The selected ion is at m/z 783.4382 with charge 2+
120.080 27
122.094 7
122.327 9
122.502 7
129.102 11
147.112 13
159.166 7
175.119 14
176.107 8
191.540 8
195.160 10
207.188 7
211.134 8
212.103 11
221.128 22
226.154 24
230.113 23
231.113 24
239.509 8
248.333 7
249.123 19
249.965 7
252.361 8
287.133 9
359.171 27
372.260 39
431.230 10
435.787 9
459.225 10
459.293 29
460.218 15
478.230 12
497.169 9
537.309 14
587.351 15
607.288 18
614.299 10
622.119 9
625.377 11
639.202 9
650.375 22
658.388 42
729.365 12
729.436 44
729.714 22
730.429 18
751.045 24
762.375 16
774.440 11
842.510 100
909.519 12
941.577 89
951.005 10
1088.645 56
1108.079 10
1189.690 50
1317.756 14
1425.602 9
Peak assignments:
- y1, 147.112
- y3, 372.260
- y4, 459.293
- y5, 587.351
- y6, 658.388
- y8, 842.510
- y9, 941.577
- y10, 1088.645
- y11, 1189.690
- y12, 1317.756
- b2, 249.123
- b4, 478.230
- y1-H2O, 129.102
- y12-H2O++, 650.375
- b2-H2O, 231.113
- b3-H2O, 359.171
- b4-H2O, 460.218
- b5-H2O, 607.288
- a2, 221.128
- parent-H2O++, 774.440
- internal TQ-H2O, 212.103
- internal PK, 226.154
- internal TQ, 230.113
- internal AQS, 287.133
- imm(F), 120.080
Likeliest peptide: FTQTFVLAAQSPKK
Match confidence: 99%
Modified residues: none | Chemical formula: C73H116N18O20 | Calculated mass: 1564.8613 Da | Precursor error: +0.3 ppm | Explained intensity: 65%

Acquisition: The protease here was trypsin. Run on Orbitrap Fusion.